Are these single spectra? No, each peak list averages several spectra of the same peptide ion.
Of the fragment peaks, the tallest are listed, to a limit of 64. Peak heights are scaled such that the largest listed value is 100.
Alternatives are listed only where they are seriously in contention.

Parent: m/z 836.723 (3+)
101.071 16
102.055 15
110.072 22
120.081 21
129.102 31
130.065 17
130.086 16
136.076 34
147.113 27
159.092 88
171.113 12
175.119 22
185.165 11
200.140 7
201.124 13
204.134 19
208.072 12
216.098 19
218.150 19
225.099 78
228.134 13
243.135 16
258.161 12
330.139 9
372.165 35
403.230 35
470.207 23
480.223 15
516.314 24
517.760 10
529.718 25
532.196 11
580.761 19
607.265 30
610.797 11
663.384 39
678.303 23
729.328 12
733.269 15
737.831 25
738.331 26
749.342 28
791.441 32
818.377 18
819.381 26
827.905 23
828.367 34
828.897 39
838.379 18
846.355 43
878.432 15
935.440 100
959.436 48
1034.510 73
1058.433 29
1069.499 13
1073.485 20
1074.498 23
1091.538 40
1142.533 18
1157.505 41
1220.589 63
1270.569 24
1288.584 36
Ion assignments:
m/z 101.071: Imm-Q
m/z 110.072: Imm-H
m/z 120.081: Imm-F
m/z 129.102: y1-H2O+
m/z 130.086: y1-NH3+
m/z 136.076: Imm-Y
m/z 147.113: y1+
m/z 159.092: Imm-W
m/z 200.140: internal IN-CO
m/z 201.124: internal SL
m/z 216.098: internal SQ
m/z 225.099: b2+
m/z 228.134: internal IN
m/z 330.139: internal NSQ
m/z 372.165: b3+
m/z 470.207: y3+
m/z 480.223: b9++
m/z 517.760: y9++
m/z 532.196: b4+
m/z 580.761: b11++
m/z 607.265: y4+
m/z 610.797: y10++
m/z 678.303: y5+
m/z 733.269: b7+
m/z 737.831: b13++
m/z 738.331: b13++ isotope
m/z 749.342: y6+
m/z 846.355: b8+
m/z 935.440: y8+
m/z 959.436: b9+
m/z 1034.510: y9+
m/z 1073.485: b10+
m/z 1074.498: b10+ isotope
m/z 1142.533: y20++
m/z 1220.589: y10+
m/z 1270.569: b12-H2O+
m/z 1288.584: b12+
Candidate peptides:
  SHFC[Carbamidomethyl]GGSLINSQWVVSAAHC[Carbamidomethyl]YK 0.99
Calculated monoisotopic mass: 2507.1474 Da | Intensity explained: 64% | Bond coverage: 16 of 21 | Order not shown by the fragments: S1-H2, G5-S7, V15-S16, C20-Y21

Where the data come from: Sample: Escherichia coli. Fragment ions were generated by HCD.